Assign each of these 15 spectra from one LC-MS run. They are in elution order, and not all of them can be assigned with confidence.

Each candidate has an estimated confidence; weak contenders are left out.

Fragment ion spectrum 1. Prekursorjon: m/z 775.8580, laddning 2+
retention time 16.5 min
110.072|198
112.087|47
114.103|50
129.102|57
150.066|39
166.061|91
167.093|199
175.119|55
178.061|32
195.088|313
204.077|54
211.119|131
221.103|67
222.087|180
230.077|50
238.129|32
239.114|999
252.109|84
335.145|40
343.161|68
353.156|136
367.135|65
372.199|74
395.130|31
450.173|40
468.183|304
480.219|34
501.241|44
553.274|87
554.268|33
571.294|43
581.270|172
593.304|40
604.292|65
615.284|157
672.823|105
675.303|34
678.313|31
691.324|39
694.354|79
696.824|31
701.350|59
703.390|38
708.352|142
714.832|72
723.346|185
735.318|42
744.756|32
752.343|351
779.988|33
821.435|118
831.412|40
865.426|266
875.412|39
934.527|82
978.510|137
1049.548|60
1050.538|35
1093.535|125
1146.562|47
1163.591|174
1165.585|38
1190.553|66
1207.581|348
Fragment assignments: 175.12 is y1, 581.27 is y5, 678.31 is y6, 112.09 is imm. R-NH3
Interpretation: TRGC(cam)SDPVPQ(deam)YGGR (0.30)

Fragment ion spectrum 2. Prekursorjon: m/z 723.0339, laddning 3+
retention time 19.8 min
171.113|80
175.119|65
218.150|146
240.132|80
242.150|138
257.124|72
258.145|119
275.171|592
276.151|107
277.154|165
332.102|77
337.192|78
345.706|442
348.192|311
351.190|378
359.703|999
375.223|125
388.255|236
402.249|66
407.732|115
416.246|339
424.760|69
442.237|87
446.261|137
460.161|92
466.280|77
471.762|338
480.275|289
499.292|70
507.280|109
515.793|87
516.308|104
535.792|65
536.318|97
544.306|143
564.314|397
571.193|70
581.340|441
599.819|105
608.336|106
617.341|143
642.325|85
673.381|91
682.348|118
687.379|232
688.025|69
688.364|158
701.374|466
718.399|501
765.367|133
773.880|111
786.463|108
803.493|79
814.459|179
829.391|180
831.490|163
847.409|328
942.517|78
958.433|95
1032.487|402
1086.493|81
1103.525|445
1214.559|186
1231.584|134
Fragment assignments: 175.12 is y1, 701.37 is y6, 351.19 is y6(2+), 814.46 is y7, 407.73 is y7(2+), 258.15 is b2, 240.13 is b2-H2O
Interpretation: KEIMVGSMFQ(deam)AEIPVGIC(cam)R at M+1 (0.15); alternatively KEIMVGSMFQAEIPVGIC(cam)R at M+2 (0.15)
The extra dalton could be deamidation or an isotope peak.

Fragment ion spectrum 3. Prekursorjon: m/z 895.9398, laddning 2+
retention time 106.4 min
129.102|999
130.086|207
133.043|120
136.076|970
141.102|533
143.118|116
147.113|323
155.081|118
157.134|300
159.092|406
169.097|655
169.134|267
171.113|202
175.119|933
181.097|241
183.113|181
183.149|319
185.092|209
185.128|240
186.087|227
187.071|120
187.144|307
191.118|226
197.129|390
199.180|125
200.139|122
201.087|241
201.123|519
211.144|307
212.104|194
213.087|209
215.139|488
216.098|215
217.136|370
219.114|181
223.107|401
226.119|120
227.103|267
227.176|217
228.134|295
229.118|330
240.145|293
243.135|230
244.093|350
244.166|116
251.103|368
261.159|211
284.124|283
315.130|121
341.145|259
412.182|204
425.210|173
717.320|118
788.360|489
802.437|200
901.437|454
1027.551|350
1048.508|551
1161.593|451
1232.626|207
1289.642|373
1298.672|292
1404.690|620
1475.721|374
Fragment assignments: 175.12 is y1, 425.21 is y3, 717.32 is y5, 788.36 is y6, 901.44 is y7, 1048.51 is y8, 1161.59 is y9, 1232.63 is y10, 1289.64 is y11, 1404.69 is y12, 1475.72 is y13, 219.11 is b2, 191.12 is a2, 244.09 is internal AN(deam)G, 284.12 is internal PAN(deam), 315.13 is internal AN(deam)GA, 341.15 is internal PAN(deam)G, 412.18 is internal PAN(deam)GA, 136.08 is imm. Y
Interpretation: AFPAN(deam)GALFLAYEYSR (0.99)
Precursor error: -1.4 ppm | Intensity explained: 36%

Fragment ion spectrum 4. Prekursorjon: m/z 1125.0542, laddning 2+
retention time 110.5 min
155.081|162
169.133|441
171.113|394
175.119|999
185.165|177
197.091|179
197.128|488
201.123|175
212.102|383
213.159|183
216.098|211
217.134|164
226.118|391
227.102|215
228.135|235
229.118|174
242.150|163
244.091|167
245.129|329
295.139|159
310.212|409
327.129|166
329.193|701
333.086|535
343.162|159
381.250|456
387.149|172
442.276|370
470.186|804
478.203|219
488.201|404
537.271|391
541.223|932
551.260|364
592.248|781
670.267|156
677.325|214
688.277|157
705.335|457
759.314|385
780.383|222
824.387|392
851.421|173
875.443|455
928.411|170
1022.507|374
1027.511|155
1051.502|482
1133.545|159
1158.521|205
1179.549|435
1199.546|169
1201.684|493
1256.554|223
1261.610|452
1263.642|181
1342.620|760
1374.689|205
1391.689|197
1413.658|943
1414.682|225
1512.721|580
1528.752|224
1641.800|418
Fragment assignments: 478.20 is y4, 592.25 is y5, 705.34 is y6, 875.44 is y8, 1022.51 is y9, 1263.64 is y11, 1391.69 is y12, 216.10 is b2, 488.20 is b5, 688.28 is b7, 759.31 is b8, 1374.69 is b13, 1133.55 is y10-NH3, 541.22 is b6-H2O, 670.27 is b7-H2O, 1413.66 is b14-H2O, 1414.68 is b14-NH3
Interpretation: (carb)-TANGTAEAVQIQFGLINC(cam)GNK (0.80)

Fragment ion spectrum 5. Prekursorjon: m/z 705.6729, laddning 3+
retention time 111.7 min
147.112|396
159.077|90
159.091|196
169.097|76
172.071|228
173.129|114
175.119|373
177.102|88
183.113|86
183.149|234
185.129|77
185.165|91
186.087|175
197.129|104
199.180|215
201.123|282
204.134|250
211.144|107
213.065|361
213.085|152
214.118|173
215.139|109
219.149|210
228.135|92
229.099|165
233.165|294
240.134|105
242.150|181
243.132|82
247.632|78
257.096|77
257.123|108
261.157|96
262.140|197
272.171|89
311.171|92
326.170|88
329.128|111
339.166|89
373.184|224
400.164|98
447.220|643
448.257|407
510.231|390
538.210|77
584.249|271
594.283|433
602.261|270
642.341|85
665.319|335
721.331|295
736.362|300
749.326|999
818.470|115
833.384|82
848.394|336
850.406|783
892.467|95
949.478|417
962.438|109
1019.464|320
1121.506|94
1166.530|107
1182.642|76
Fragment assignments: 147.11 is y1, 262.14 is y2, 447.22 is y4, 594.28 is y5, 665.32 is y6, 736.36 is y7, 850.41 is y8, 949.48 is y9, 602.26 is b6, 749.33 is b7, 848.39 is b8, 962.44 is b9, 1019.46 is b10, 1166.53 is b11, 833.38 is y8-NH3, 311.17 is b3-CH4SO, 584.25 is b6-H2O, 721.33 is a7, 172.07 is internal NG, 185.13 is internal LA, 186.09 is internal NA, 214.12 is internal VN, 228.14 is internal NL, 257.12 is internal NAA
Interpretation: M(ox)NLAS(-h2o)SFVNGFVNAAFGQDK (0.45); alternatively M(ox)NLASS(-h2o)FVNGFVNAAFGQDK (0.45)
The site of the modification is ambiguous.

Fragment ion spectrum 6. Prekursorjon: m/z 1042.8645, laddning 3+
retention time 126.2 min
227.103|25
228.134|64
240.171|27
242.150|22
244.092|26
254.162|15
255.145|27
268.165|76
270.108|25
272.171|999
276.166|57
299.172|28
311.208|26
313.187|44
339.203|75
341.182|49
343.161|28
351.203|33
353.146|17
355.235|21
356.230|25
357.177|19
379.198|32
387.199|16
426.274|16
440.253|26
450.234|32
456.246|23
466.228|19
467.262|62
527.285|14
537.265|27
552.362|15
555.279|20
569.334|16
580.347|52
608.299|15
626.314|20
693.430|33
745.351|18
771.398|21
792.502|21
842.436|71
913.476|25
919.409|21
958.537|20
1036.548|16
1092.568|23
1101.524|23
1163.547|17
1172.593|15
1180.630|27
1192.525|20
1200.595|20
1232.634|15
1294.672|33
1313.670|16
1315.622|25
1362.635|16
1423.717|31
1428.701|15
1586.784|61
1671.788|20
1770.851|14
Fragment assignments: 272.17 is y2, 387.20 is y3, 771.40 is y7, 842.44 is y8, 913.48 is y9, 555.28 is b6, 626.31 is b7, 254.16 is y2-H2O, 255.15 is y2-NH3, 270.11 is b3-H2O, 537.27 is b6-H2O, 608.30 is b7-H2O, 527.29 is a6, 227.10 is internal EP, 242.15 is internal QL, 244.09 is internal DQ, 268.17 is internal PGL, 313.19 is internal LAQ, 339.20 is internal PGLA, 343.16 is internal VDQ, 355.24 is internal QLL, 357.18 is internal DQI, 426.27 is internal LAQL, 456.25 is internal LVDQ, 467.26 is internal PGLAQ, 580.35 is internal PGLAQL
Interpretation: ASEPGLAQLLVDQIYENAM(cam)IAAGLVDDPR (0.35)

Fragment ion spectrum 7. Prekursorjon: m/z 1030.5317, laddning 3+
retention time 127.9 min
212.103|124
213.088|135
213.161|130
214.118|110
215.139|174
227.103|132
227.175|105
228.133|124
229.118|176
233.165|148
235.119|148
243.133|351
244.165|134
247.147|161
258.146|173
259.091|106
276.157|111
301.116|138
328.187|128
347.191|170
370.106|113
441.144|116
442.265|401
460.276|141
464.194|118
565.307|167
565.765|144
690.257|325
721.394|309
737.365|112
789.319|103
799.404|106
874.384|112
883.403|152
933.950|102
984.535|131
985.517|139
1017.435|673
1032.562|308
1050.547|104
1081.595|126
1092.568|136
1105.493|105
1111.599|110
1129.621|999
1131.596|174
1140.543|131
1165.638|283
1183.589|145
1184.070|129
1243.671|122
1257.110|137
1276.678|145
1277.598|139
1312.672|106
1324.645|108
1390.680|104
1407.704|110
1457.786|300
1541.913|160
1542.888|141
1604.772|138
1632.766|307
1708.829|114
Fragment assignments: 276.16 is y2, 347.19 is y3, 460.28 is y4, 1457.79 is y13, 690.26 is b6, 789.32 is b7, 1017.44 is b9, 1277.60 is b11, 1390.68 is b12, 1632.77 is b14, 933.95 is b16(2+), 1407.70 is b25(2+), 258.15 is y2-H2O, 442.27 is y4-H2O, 1140.54 is b20-NH3(2+), 1183.59 is b21-H2O(2+), 1184.07 is b21-NH3(2+), 1257.11 is b22-H2O(2+), 1604.77 is a14, 328.19 is internal VLD
Interpretation: M(ox)ASC(cam)LE(-h2o)VLDLFLNQPHMVLSSFVLAEK (0.20); alternatively M(ox)AS(-h2o)C(cam)LEVLDLFLNQPHMVLSSFVLAEK (0.10); alternatively M(ox)ASC(cam)LEVLD(-h2o)LFLNQPHMVLSSFVLAEK (0.05)
The site of the modification is ambiguous.

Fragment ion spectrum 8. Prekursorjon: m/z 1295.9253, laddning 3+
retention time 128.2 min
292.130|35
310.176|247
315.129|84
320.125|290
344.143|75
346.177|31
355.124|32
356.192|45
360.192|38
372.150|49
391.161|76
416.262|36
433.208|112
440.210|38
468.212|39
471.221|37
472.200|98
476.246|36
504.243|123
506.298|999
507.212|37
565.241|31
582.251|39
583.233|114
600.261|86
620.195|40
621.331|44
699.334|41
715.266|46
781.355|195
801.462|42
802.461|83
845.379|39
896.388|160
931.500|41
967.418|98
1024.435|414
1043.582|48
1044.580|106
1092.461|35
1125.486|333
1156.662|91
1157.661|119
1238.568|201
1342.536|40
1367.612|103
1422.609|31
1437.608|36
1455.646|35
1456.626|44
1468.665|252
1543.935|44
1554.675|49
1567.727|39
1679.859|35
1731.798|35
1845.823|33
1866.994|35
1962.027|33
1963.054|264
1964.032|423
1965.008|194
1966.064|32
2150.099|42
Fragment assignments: 310.18 is y2, 506.30 is y4, 621.33 is y5, 781.36 is y6, 896.39 is y7, 967.42 is y8, 1024.44 is y9, 1125.49 is y10, 1238.57 is y11, 1367.61 is y12, 1468.67 is y13, 1567.73 is y14, 1845.82 is y16, 320.13 is b3, 433.21 is b4, 504.24 is b5, 1342.54 is b13, 1554.68 is b15, 1437.61 is b14-H2O, 292.13 is a3, 344.14 is internal DLD, 356.19 is internal VQQ, 360.19 is internal PVY, 372.15 is internal QQD, 471.22 is internal VQQD, 472.20 is internal QDLD
Interpretation: DGFIASQGDGSC(cam)FIVQQDLDYVTELTGADC(cam)DPVYK at M+2 (0.95)
Intensity explained: 61%

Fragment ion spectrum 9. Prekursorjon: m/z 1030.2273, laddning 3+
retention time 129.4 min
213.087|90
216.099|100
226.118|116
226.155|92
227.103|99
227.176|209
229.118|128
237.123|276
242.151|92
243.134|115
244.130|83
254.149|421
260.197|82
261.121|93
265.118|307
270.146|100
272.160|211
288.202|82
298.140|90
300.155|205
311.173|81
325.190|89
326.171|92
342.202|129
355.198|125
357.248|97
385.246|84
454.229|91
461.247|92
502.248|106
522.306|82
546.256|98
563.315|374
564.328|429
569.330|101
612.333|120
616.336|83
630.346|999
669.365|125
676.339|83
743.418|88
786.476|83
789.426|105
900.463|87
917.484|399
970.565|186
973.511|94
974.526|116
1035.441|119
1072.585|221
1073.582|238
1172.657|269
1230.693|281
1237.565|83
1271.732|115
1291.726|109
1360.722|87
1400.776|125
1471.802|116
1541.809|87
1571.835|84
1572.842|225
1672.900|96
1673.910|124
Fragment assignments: 288.20 is y2, 676.34 is y5, 789.43 is y6, 917.48 is y7, 1230.69 is y10, 227.18 is b2, 342.20 is b3, 970.57 is b9, 900.46 is y7-NH3, 563.32 is y9-H2O(2+)
Interpretation: LLDKATSQLLLETDWESILQIC(cam)DLIR at M+2 (0.90)
Intensity explained: 19%

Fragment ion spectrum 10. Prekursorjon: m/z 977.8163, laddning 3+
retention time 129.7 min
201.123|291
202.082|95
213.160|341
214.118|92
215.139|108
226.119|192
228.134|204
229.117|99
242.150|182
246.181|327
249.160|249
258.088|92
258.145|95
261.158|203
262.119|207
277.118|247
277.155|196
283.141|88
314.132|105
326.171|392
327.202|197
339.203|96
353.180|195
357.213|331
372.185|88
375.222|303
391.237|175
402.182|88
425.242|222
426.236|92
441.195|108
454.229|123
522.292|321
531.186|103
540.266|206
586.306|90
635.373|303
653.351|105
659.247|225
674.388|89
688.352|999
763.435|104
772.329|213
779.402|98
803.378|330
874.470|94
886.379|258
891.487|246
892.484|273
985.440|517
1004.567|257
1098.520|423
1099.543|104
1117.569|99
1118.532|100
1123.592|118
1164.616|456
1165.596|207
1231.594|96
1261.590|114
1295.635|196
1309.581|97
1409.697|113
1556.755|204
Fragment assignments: 246.18 is y2, 375.22 is y3, 522.29 is y4, 635.37 is y5, 763.44 is y6, 891.49 is y7, 1004.57 is y8, 1164.62 is y9, 1295.64 is y10, 1409.70 is y11, 1556.76 is y12, 213.16 is b2, 327.20 is b3, 985.44 is b10, 1098.52 is b11, 1261.59 is b12, 357.21 is y3-H2O, 874.47 is y7-NH3, 242.15 is internal GAI, 402.18 is internal C(cam)LQ, 531.19 is internal PC(cam)SGE, 892.48 is y7 13C
Interpretation: LVNPC(cam)SGEGAIYLFNMC(cam)LQQLFEVK at M+1 (0.99)
Intensity explained: 42%

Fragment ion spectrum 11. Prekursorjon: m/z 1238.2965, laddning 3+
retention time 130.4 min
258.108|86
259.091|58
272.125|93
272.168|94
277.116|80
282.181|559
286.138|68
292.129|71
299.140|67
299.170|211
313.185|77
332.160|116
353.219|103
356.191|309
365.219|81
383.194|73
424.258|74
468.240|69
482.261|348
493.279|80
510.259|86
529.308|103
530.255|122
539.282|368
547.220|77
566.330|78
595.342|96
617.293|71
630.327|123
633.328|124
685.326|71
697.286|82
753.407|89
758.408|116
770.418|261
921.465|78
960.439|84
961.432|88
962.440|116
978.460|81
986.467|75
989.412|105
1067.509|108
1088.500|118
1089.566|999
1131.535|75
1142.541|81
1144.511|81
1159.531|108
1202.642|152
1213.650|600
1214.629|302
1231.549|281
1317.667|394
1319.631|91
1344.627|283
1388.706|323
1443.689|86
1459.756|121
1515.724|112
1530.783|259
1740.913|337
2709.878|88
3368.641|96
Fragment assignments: 482.26 is y4, 595.34 is y5, 758.41 is y6, 921.47 is y7, 1089.57 is y9, 1202.64 is y10, 1317.67 is y11, 1388.71 is y12, 1459.76 is y13, 1530.78 is y14, 1740.91 is y16, 356.19 is b4, 566.33 is b6, 770.42 is b8, 1231.55 is b12, 1344.63 is b13, 1443.69 is b14, 258.11 is internal AAD, 282.18 is internal PLA, 299.17 is internal VAQ, 313.19 is internal AQI, 332.16 is internal PAY, 353.22 is internal PLAA, 424.26 is internal PLAAA, 539.28 is internal PLAAAD
Interpretation: IGGQPLGFDEC(cam)GIVAQISEPLAAADIPAYYISTFK at M+1 (0.98)
Intensity explained: 59%

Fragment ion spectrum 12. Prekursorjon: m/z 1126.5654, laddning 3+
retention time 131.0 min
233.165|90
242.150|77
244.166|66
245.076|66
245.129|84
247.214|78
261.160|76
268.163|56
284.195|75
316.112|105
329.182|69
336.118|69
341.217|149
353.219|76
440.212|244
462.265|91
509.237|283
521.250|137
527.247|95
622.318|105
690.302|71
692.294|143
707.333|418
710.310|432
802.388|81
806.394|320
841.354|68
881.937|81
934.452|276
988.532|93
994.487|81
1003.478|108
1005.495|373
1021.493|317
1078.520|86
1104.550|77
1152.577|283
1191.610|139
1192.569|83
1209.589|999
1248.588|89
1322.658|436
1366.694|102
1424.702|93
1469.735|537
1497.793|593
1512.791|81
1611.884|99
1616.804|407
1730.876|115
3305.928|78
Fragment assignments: 521.25 is y4, 707.33 is y5, 806.39 is y6, 934.45 is y7, 1005.50 is y8, 1152.58 is y9, 1209.59 is y10, 1322.66 is y11, 1469.74 is y12, 1616.80 is y13, 710.31 is b7, 1021.49 is b10, 1078.52 is b11, 1191.61 is b12, 690.30 is y5-NH3, 1192.57 is y10-NH3, 692.29 is b7-H2O, 1003.48 is b10-H2O, 1104.55 is b21-H2O(2+), 233.17 is internal LF-CO, 242.15 is internal QL, 261.16 is internal LF, 284.20 is internal LGL, 329.18 is internal LTN
Interpretation: N(deam)GAEHSLPTLGLTNNQLFFLGFAQVWC(cam)SVR (0.80)

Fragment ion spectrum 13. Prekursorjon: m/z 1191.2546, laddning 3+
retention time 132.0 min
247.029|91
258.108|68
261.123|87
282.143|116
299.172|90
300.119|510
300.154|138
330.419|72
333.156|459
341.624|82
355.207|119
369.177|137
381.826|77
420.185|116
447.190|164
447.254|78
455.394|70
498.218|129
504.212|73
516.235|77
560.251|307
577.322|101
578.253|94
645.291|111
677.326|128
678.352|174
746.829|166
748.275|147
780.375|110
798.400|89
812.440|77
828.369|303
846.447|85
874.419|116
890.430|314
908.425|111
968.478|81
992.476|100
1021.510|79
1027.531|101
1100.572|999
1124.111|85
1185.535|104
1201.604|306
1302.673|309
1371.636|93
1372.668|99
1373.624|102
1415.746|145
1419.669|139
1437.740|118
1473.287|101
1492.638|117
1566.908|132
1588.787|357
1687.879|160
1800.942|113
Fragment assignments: 678.35 is y5, 890.43 is y7, 1100.57 is y9, 1201.60 is y10, 1302.67 is y11, 1415.75 is y12, 1492.64 is b12, 746.83 is b12(2+), 828.37 is b13(2+), 282.14 is internal TTP-H2O, 300.15 is internal TTP
Interpretation: DSYPRPDQPC(cam)YLYVIGMVLTTPLPDELNFR at M+2 (0.90)
Intensity explained: 34%

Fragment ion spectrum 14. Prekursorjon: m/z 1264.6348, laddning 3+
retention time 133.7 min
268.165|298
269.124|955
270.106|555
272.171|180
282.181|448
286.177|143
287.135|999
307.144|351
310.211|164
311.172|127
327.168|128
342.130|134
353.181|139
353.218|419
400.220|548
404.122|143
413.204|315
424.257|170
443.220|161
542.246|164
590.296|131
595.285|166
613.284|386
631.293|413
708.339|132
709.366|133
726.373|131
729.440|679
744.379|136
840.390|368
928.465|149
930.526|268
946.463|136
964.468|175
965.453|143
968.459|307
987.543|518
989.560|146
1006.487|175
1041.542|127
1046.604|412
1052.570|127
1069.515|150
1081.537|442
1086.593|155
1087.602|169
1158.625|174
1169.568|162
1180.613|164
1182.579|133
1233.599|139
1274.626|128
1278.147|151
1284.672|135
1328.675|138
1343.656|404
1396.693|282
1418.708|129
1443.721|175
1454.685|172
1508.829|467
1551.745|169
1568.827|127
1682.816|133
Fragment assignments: 590.30 is y5, 840.39 is y7, 968.46 is y8, 1081.54 is y9, 1180.61 is y10, 1343.66 is y11, 424.26 is b4, 1233.60 is b10, 287.14 is y5-NH3(2+), 964.47 is y16-H2O(2+), 1069.52 is b9-NH3, 1328.68 is b11-H2O, 310.21 is internal IPV
Interpretation: NIPVIEYEQFIAESGGPFIDQVYVLQSYAEGWK at M+2 (0.85)
Intensity explained: 23%

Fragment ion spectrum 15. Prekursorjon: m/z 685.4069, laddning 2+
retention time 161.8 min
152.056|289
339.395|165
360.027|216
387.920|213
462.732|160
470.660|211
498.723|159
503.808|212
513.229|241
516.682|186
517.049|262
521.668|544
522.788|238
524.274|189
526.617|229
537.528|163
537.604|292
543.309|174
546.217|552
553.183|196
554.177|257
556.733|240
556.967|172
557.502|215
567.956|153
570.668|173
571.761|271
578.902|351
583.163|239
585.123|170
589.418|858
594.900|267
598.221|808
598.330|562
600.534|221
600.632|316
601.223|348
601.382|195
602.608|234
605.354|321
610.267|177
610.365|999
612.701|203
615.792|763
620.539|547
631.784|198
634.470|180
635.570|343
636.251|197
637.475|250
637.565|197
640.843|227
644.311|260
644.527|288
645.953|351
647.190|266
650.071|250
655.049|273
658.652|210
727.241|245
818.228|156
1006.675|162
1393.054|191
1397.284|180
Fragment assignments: none
Interpretation: no confident match

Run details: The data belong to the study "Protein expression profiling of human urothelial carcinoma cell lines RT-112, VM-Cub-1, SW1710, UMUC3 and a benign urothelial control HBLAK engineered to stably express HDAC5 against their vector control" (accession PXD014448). Source species: Homo sapiens. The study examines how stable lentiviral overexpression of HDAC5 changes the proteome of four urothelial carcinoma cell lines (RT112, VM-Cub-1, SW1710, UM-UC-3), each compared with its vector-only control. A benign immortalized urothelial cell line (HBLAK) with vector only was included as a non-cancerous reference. Cells lysed in urea/thiourea/CHAPS buffer, proteins stacked in acrylamide gel, in-gel trypsin digestion; label-free LC-MS on Ultimate 3000 RSLC with 2 h gradient and Q Exactive Plus, data-dependent top10; MaxQuant LFQ. Digestion protease: trypsin. The experiment used HCD for fragmentation.